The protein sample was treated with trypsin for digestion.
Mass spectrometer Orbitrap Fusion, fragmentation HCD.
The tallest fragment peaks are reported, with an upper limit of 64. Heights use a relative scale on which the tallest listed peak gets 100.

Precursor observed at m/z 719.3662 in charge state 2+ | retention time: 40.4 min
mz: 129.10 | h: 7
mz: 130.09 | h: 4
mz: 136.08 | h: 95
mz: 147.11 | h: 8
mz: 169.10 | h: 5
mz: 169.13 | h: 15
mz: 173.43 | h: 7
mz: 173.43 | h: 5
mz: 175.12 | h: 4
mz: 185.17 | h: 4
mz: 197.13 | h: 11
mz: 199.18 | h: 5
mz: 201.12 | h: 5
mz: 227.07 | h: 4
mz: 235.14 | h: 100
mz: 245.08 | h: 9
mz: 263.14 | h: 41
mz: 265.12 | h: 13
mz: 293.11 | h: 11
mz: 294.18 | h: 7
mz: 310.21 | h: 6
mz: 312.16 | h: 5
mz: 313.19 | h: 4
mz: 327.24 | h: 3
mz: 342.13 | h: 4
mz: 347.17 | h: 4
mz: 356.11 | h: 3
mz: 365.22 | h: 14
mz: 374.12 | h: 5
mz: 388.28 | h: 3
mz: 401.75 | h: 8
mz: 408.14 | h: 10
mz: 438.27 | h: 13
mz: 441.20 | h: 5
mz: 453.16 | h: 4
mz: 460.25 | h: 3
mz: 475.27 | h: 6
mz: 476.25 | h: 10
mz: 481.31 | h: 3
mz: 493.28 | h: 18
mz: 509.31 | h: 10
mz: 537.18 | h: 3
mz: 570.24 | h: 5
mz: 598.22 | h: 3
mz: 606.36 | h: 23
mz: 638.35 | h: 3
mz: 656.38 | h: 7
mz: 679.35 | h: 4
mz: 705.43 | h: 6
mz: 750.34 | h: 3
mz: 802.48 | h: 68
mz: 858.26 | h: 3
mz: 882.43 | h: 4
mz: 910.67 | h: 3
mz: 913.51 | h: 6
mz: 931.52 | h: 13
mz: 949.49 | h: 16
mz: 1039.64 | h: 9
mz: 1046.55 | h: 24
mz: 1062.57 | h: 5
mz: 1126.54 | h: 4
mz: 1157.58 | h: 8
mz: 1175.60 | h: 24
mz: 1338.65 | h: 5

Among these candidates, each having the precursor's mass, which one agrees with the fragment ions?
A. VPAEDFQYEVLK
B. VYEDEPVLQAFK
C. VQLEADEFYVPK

Answer: B

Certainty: high
Ion assignments: y1-H2O (129.10), y1-NH3 (130.09), immonium Y (136.08), y1 (147.11), PV-CO internal (169.13), PV internal (197.13), ED-H2O internal (227.07), a2 (235.14), ED internal (245.08), b2 (263.14), YE-CO internal (265.12), YE internal (293.11), y2 (294.18), PVL internal (310.21), LQA internal (313.19), DEP internal (342.13), QAF internal (347.17), EDE-H2O internal (356.11), y3 (365.22), EDE internal (374.12), y7++ (401.75), YED internal (408.14), PVLQ internal (438.27), DEPV internal (441.20), LQAF internal (460.25), y4-H2O (475.27), y4-NH3 (476.25), y4 (493.28), PVLQA internal (509.31), YEDE internal (537.18), y5 (606.36), PVLQAF internal (656.38), y6 (705.43), y7 (802.48), y8-H2O (913.51), y8 (931.52), y9 (1046.55), b10-H2O (1126.54), y10-H2O (1157.58), y10 (1175.60), y11 (1338.65)